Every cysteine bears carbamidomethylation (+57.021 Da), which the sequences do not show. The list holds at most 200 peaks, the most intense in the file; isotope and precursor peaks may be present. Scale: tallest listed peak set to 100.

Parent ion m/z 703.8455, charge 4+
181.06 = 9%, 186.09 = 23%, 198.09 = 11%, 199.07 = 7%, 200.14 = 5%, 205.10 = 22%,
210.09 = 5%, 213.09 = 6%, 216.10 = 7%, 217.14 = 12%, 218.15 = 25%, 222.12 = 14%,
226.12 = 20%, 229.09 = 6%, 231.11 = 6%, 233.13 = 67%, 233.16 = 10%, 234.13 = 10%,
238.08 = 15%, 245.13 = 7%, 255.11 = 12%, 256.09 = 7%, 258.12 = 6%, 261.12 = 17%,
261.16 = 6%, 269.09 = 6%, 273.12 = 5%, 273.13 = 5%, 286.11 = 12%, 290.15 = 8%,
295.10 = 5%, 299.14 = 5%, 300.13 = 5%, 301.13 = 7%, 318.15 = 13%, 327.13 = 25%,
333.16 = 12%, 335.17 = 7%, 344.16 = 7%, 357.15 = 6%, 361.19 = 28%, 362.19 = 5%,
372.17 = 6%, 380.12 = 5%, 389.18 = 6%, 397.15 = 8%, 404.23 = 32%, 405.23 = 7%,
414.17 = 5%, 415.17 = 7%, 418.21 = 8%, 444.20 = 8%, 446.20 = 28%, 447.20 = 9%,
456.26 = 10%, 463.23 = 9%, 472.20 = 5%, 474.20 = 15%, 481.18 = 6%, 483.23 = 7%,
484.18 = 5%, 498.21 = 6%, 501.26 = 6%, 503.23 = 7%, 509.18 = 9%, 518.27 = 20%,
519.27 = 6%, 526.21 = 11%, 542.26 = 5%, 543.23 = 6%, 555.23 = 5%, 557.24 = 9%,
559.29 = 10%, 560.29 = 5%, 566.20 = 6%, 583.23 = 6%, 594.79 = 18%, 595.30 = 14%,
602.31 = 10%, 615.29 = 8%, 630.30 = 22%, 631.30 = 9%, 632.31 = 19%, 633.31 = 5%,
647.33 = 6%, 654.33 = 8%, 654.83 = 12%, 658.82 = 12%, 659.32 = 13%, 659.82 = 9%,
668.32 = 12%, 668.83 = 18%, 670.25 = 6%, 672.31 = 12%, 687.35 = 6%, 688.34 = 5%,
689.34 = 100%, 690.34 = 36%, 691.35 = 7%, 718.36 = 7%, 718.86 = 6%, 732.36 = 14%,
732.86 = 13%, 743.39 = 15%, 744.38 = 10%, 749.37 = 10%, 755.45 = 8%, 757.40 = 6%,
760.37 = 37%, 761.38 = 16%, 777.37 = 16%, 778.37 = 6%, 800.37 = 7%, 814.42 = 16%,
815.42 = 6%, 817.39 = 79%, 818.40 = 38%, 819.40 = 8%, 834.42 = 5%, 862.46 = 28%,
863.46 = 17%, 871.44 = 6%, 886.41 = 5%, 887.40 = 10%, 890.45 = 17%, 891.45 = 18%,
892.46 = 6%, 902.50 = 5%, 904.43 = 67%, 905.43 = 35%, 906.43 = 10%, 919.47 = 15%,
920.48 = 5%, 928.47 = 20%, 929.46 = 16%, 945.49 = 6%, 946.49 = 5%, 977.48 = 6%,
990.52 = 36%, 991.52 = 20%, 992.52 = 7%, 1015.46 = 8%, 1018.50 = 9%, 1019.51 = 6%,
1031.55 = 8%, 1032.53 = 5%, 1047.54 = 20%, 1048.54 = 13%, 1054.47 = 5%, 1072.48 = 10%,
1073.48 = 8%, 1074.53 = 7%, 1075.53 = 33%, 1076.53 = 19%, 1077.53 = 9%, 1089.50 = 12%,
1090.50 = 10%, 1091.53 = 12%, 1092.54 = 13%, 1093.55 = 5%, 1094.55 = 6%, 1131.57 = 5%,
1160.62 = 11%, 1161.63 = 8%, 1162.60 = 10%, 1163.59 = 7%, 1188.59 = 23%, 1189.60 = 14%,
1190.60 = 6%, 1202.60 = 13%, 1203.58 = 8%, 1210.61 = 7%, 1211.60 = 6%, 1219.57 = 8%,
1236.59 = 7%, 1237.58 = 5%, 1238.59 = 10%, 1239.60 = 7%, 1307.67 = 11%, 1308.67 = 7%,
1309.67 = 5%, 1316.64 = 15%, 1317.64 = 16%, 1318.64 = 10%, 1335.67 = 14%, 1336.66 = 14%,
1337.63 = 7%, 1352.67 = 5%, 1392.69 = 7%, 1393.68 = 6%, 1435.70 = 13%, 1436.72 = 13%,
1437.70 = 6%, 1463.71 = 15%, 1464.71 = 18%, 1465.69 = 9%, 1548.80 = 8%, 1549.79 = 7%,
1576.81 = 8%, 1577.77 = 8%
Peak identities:
y2: 218.15
y3: 404.23
y4: 518.27
y5: 632.31
y6: 689.34
y7: 760.37
y8: 817.39
y9: 904.43
y11: 1089.50
b3: 226.12
b4: 389.18
b5: 446.20
b7: 687.35
b8: 834.42
b9: 990.52
b11: 1202.60
b12: 1316.64
b12++: 658.82
b13: 1463.71
b13++: 732.36
y2-H2O: 200.14
y5-NH3: 615.29
y6-NH3: 672.31
y8-NH3: 800.37
y9-H2O: 886.41
y9-NH3: 887.40
y10-NH3: 1015.46
y11-NH3: 1072.48
y22-H2O++: 1203.58
b6-NH3: 557.24
a4: 361.19
a5: 418.21
a13: 1435.70
internal-GAG: 186.09
internal-SGA-H2O: 198.09
internal-SGA: 216.10
internal-GQS-H2O: 255.11
internal-GQS: 273.12
internal-GNN: 286.11
internal-GPY: 318.15
internal-PDN: 327.13
internal-FGQ: 333.16
internal-QSGA: 344.16
internal-AGNN: 357.15
internal-NWA: 372.17
internal-NNW: 415.17
internal-GNNW: 472.20
internal-PDNF: 474.20
internal-RPDN: 483.23
internal-PYGQL: 559.29
a4 iso1: 362.19
y3 iso1: 405.23
b5 iso1: 447.20
y4 iso1: 519.27
y5 iso1: 633.31
b12++ iso1: 659.32
y6 iso1: 690.34
y6 iso2: 691.35
b13++ iso1: 732.86
y7 iso1: 761.38
y8 iso1: 818.40
y8 iso2: 819.40
y9 iso1: 905.43
y9 iso2: 906.43
b9 iso1: 991.52
b9 iso2: 992.52
y11-NH3 iso1: 1073.48
y11 iso1: 1090.50
b12 iso1: 1317.64
b12 iso2: 1318.64
a13 iso1: 1436.72
b13 iso1: 1464.71
Rank 1: AGPYGQLFRPDNFIFGQSGAGNNWAK, probability 99%
Mods: none; Calculated monoisotopic mass: 2811.3517 Da; Precursor mass error: +0.4 ppm; Matched intensity: 48%; Cleavages seen: 18 of 25

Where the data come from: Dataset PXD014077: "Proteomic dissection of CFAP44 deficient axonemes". The sample under study is from Leishmania mexicana MHOM/GT/2001/U1103. Experimental condition: strain: MHOM/GT/2001/U1103 Cas9 T7; material: flagellar skeletons (axonemes) of promastigotes; genotype: parental (Cas9 T7); extract: detergent- and salt-insoluble flagellar skeleton fraction. Proteolysis: trypsin. Fragmentation was carried out by HCD, with Q Exactive as the instrument.